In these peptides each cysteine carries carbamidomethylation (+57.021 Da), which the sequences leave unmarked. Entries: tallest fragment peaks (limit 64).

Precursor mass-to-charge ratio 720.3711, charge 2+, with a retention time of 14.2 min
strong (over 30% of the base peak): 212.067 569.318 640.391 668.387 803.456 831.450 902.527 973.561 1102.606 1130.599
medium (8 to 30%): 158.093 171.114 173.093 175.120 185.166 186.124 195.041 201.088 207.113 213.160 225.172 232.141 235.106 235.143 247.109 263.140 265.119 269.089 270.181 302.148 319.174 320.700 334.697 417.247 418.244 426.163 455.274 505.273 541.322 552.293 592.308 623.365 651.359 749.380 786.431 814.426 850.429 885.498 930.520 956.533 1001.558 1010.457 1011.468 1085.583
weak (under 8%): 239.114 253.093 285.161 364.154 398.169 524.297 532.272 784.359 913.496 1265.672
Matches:
* RIANNVYVAEYAG: secure, 99%
Calculated mass: 1438.7205 Da
Share of listed intensity explained: 56%
Precursor neutral mass: 1438.728 Da
Termini: one end was not made by the enzyme
Order taken from the database: R1-N4, Y11-G13
Peak labels:
| m/z | ion |
|---|---|
| 831.450 | b7 |
| 569.318 | b5 |
| 668.387 | b6 |
| 1102.606 | a10 |
| 803.456 | a7 |
| 640.391 | a6 |
| 902.527 | a8 |
| 1130.599 | b10 |
| 973.561 | a9 |
| 930.520 | b8 |
| 1001.558 | b9 |
| 455.274 | b4 |
| 334.697 | b6 2+ |
| 552.293 | b5-NH3 |
| 814.426 | b7-NH3 |
| 541.322 | a5 |
| 651.359 | b6-NH3 |
| 913.496 | b8-NH3 |
| 364.154 | int. AEY |

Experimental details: The study's record names Capra hircus and Ovis aries. Nasal mucus of female sheep and goats was sampled in the sexual activity and sexual rest seasons to test whether the olfactory secretome changes with season. Proteins were separated by 2D gel electrophoresis and the excised spots were identified by nano-LC-MS/MS. Peptides were produced with trypsin as the protease. Instrument for these spectra: Q Exactive.